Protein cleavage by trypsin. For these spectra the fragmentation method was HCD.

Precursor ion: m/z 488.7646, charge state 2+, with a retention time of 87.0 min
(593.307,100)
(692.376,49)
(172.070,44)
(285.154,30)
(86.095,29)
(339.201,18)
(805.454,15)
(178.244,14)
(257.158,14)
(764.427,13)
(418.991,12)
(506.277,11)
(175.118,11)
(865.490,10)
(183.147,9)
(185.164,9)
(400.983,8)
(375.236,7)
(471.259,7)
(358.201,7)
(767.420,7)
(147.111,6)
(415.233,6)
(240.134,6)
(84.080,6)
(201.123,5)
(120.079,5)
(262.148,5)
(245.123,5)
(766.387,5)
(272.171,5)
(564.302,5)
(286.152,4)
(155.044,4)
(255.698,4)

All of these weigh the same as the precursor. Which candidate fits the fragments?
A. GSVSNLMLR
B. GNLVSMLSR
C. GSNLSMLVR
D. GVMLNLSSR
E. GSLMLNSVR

Answer: B (GNLVSMLSR). In terms of matched b and y ions, the counts are 1 for A, 10 for B, 1 for C, 2 for D and 1 for E.

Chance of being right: 99%
Interpreted peaks: 86.095: imm. L/I, 155.044: b2-NH3, 172.070: b2, 175.118: y1, 201.123: LS internal, 245.123: y2-NH3, 257.158: a3, 262.148: y2, 285.154: b3, 375.236: y3, 471.259: b5, 506.277: y4, 593.307: y5, 692.376: y6, 805.454: y7